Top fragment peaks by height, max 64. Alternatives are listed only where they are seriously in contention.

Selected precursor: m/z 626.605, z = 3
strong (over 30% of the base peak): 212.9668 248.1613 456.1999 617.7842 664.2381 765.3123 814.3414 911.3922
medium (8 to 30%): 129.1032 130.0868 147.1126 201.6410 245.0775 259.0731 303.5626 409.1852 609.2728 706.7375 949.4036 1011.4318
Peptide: EDLNSHSPSPGGC[+71.0371]YDTK (0.90)
Mods: propionamide on C13
Chemical formula: C77H116N22O31S
Share of listed intensity explained: 69%
Bonds covered: 5 of 16
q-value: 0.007
Protein: Phospholipase B-like 1 (PLBD1, Q9GL30)
Protein positions: 474-490
Measured neutral mass: 1876.793 Da
Stretches of unproven order: E1-D2, L3-S9, G11-D15
What each peak is: y1-H2O (129.1032); y1-NH3 (130.0868); y1 (147.1126); b2 (245.0775); y2 (248.1613); int. SHSP (409.1852); y8²⁺ (456.1999); int. PGGC[+71.0371]YD (664.2381); b7-H2O (765.3123); y7 (814.3414); y8 (911.3922); b9-H2O (949.4036)

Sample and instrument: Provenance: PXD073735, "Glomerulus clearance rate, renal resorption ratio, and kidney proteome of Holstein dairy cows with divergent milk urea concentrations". Taxon: Bos taurus. Conditions of this sample: strain: German Holstein; material: kidney cortex and medulla; medium: total mixed ration, 15% crude protein. The protease used was trypsin. Data were collected on Q Exactive HF.